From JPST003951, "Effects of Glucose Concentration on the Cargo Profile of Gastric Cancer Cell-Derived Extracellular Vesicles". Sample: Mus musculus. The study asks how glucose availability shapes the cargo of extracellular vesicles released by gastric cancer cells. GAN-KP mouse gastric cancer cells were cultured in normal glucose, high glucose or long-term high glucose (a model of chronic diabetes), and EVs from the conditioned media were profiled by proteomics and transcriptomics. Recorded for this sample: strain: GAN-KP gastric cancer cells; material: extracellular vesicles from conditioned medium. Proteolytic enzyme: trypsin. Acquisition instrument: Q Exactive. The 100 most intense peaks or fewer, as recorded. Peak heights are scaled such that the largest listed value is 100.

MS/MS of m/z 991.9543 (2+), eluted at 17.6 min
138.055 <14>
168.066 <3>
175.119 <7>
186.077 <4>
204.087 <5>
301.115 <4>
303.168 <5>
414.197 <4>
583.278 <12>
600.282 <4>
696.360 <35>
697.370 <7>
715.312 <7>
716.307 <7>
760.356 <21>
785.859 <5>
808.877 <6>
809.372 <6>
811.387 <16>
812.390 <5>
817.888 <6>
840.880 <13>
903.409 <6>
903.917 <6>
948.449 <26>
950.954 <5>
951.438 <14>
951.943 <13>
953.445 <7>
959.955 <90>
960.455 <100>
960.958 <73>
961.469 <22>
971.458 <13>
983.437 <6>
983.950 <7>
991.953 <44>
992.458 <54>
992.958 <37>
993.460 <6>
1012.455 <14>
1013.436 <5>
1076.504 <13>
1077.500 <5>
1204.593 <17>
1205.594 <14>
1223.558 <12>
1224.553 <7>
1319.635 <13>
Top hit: IGDQWDKQHDLGHMM[+15.9949]R
Estimated confidence: 45%
Next best: IGDQWDKQHDLGHM[+15.9949]MR (prob. 45%)
These differ only in where the modification sits.
Protein match: Fibronectin (Fn1, P11276); Protein positions: 480-495
Annotation (best match):
- 175.119: y1
- 301.115: int. GDQ
- 414.197: b4
- 583.278: y5-CH4SO
- 600.282: b5
- 696.360: y6-CH4SO
- 715.312: b6
- 760.356: y6
- 811.387: y7-CH4SO
- 812.390: y7-CH4SO 13C
- 840.880: y13-NH3²⁺
- 948.449: y8-CH4SO
- 953.445: b8-H2O
- 959.955: p-CH4SO²⁺
- 960.455: p-CH4SO²⁺ 13C
- 960.958: p-CH4SO²⁺ 13C2
- 971.458: b8
- 983.437: p-NH3²⁺
- 991.953: p²⁺
- 992.458: p²⁺ 13C
- 992.958: p²⁺ 13C2
- 993.460: p²⁺ 13C3
- 1012.455: y8
- 1076.504: y9-CH4SO
- 1077.500: y9-CH4SO 13C
- 1223.558: b10
- 1224.553: b10 13C
- 1319.635: y11-CH4SO